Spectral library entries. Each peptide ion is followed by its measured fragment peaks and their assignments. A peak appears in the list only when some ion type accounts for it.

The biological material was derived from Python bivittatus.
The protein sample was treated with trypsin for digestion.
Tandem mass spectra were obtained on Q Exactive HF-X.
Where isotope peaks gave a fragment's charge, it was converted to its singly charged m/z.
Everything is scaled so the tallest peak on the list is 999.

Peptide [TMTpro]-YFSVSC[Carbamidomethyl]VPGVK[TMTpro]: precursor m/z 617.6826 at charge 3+
• 1147.577 → 22 "b7"
• 1119.585 → 18 "a7"
• 1048.510 → 98 "b6"
• 1030.499 → 73 "b6-H2O"
• 1020.515 → 69 "a6"
• 888.479 → 133 "b5"
• 870.469 → 168 "b5-H2O"
• 803.531 → 10 "y5"
• 801.447 → 176 "b4"
• 783.436 → 122 "b4-H2O"
• 773.453 → 46 "a4"
• 704.463 → 999 "y4"
• 702.379 → 469 "b3"
• 686.452 → 11 "y4-H2O"
• 684.368 → 470 "b3-H2O"
• 674.384 → 21 "a3"
• 615.347 → 176 "b2"
• 607.410 → 293 "y3"
• 587.351 → 19 "a2"
• 550.389 → 124 "y2"
• 468.278 → 170 "b1"
• 451.320 → 390 "y1"
• 440.283 → 31 "a1"
• 305.215 → 50 "intact tag"
• 254.150 → 42 "internal VPG"
• 248.070 → 28 "internal SC[Carbamidomethyl]"
• 187.108 → 15 "internal SV"
• 169.097 → 17 "internal SV-H2O"
• 159.113 → 17 "internal SV-CO"
• 155.082 → 200 "internal PG"
• 120.081 → 35 "imm(F)"
Certainty: 0.99

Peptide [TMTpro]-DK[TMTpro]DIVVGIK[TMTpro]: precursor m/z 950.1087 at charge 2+
• 1899.209 → 999 "precursor"
• 1479.976 → 82 "y8"
• 1448.897 → 74 "b8"
• 1420.900 → 17 "a8"
• 1335.813 → 89 "b7"
• 1278.791 → 141 "b6"
• 1250.800 → 12 "a6"
• 1179.723 → 148 "b5"
• 1151.729 → 20 "a5"
• 1080.654 → 97 "b4"
• 1052.660 → 11 "a4"
• 1047.675 → 17 "y7"
• 967.570 → 159 "b3"
• 932.647 → 58 "y6"
• 852.543 → 23 "b2"
• 819.563 → 44 "y5"
• 720.494 → 85 "y4"
• 621.426 → 148 "y3"
• 564.404 → 30 "y2"
• 451.320 → 145 "y1"
• 420.241 → 40 "b1"
• 305.214 → 33 "intact tag"
Certainty: 0.99

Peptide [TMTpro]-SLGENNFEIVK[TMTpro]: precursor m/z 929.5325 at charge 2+
• 1308.675 → 363 "b9"
• 1195.591 → 429 "b8"
• 1066.550 → 253 "b7"
• 1038.552 → 94 "a7"
• 939.584 → 124 "y5"
• 919.480 → 172 "b6"
• 805.437 → 136 "b5"
• 792.515 → 175 "y4"
• 691.395 → 161 "b4"
• 663.472 → 237 "y3"
• 562.352 → 111 "b3"
• 550.388 → 334 "y2"
• 505.331 → 117 "b2"
• 451.320 → 999 "y1"
• 392.246 → 337 "b1"
• 305.214 → 442 "intact tag"
• 120.081 → 142 "imm(F)"
Certainty: 0.99

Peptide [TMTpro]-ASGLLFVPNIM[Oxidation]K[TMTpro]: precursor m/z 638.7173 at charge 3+
• 993.614 → 64 "b7 isotope"
• 992.613 → 61 "b7"
• 922.534 → 340 "y5"
• 893.542 → 562 "b6"
• 858.537 → 306 "y5-CH4SO"
• 825.480 → 31 "y4"
• 761.484 → 45 "y4-CH4SO"
• 746.473 → 999 "b5"
• 718.478 → 38 "a5"
• 711.440 → 78 "y3"
• 647.441 → 94 "y3-CH4SO"
• 633.389 → 596 "b4"
• 605.394 → 81 "a4"
• 598.355 → 196 "y2"
• 534.357 → 244 "y2-CH4SO"
• 520.305 → 145 "b3"
• 463.284 → 28 "b2"
• 451.320 → 355 "y1"
• 376.251 → 81 "b1"
• 356.223 → 36 "y3 2+"
• 325.187 → 69 "internal PNI"
• 305.215 → 104 "intact tag"
• 299.681 → 36 "y2 2+"
• 228.134 → 44 "internal NI"
• 212.103 → 301 "internal PN"
• 200.140 → 76 "internal NI-CO"
• 184.108 → 39 "internal PN-CO"
• 120.081 → 604 "imm(F)"
Certainty: 0.99